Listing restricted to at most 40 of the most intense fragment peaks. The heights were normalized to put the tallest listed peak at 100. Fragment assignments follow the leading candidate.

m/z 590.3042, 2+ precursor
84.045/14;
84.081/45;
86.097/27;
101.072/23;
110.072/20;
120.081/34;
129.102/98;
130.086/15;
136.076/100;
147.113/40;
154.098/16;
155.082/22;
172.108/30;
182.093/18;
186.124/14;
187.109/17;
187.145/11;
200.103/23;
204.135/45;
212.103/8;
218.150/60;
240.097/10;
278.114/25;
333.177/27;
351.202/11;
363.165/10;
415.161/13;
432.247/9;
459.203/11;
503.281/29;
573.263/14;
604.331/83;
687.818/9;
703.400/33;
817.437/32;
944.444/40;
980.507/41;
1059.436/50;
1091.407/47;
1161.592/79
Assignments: 147.113 (y1 +K), 218.150 (y2 +A), 333.177 (y3 +D), 432.247 (y4 +V), 503.281 (y5 +A), 604.331 (y6 +T), 703.400 (y7 +V), 817.437 (y8 +N), 980.507 (y9 +Y), 200.103 (b2 +QA), 363.165 (b3 +Y), 129.102 (y1-H2O), 130.086 (y1-NH3), 182.093 (b2-H2O), 459.203 (b4-H2O), 944.444 (b9-H2O), 101.072 (a1), 172.108 (a2), 278.114 (int(YN)), 84.045 (Imm-Q-NH3), 84.081 (Imm-K-NH3), 136.076 (Imm-Y)
Top hit: QAYNVTAVDAK (confidence 99%)
Chemical formula: C51H82N14O18
Share of listed intensity explained: 64%
Observed mass: 1178.594 Da
Order not fixed by the main ion series: Q1-A2

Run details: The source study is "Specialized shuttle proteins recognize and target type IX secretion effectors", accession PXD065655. The specimen is from Flavobacterium johnsoniae. Recorded for this sample: strain: CJ1827 (streptomycin-resistant derivative of ATCC 17061); material: cell lysate; medium: Casitone Yeast Extract (CYE); extract: anti-GFP co-immunoprecipitation after DSSO cross-linking. Digestion protease: trypsin. Spectra from Q Exactive Plus. Processing: isotope clusters collapsed and converted to charge 1; other peaks left as measured.